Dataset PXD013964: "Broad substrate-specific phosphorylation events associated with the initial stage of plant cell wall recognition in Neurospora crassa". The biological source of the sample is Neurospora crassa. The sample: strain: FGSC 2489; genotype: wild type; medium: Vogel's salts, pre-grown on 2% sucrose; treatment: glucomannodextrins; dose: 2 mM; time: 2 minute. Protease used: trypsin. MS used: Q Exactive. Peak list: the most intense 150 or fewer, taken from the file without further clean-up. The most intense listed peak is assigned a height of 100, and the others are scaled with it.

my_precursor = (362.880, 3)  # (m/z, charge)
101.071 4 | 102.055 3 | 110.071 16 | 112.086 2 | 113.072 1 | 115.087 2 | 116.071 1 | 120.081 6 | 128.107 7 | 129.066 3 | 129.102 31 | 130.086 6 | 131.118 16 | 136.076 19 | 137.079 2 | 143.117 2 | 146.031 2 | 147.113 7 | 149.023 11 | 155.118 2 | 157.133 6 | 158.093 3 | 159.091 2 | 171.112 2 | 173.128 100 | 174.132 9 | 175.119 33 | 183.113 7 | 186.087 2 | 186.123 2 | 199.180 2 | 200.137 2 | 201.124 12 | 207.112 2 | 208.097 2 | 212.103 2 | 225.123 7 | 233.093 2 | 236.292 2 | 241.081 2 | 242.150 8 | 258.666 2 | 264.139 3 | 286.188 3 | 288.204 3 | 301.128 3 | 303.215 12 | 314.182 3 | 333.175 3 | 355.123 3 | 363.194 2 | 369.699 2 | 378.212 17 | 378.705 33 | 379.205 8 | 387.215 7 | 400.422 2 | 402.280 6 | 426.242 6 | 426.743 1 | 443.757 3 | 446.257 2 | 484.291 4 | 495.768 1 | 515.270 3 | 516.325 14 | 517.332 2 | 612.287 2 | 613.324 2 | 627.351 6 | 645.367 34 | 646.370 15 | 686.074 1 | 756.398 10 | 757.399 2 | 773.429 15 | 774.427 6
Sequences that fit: {"SLLQENVKR": "confident"}
Modified residues: none
Molecular formula: C46H83N15O15
Monoisotopic mass: 1085.6193 Da
Intensity explained: 64%
Bonds covered: 7 of 8
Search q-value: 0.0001
Protein: nitric oxide dioxygenase (NCU10051, Q7S074)
Organism: Neurospora crassa
Ion assignments: 175.119 y1 | 303.215 y2 | 402.280 y3 | 516.325 y4 | 258.666 y4²⁺ | 645.367 y5 | 773.429 y6 | 387.215 y6²⁺ | 443.757 y7²⁺ | 201.124 b2 | 158.093 y1-NH3 | 286.188 y2-NH3 | 627.351 y5-H2O | 314.182 y5-H2O²⁺ | 756.398 y6-NH3 | 378.212 y6-H2O²⁺ | 378.705 y6-NH3²⁺ | 183.113 b2-H2O | 173.128 a2 | 242.150 internal LQ | 101.071 immonium Q | 102.055 immonium E | 112.086 immonium R-NH3 | 174.132 a2 iso1 | 379.205 y6-NH3²⁺ iso1 | 517.332 y4 iso1 | 646.370 y5 iso1 | 757.399 y6-NH3 iso1 | 774.427 y6 iso1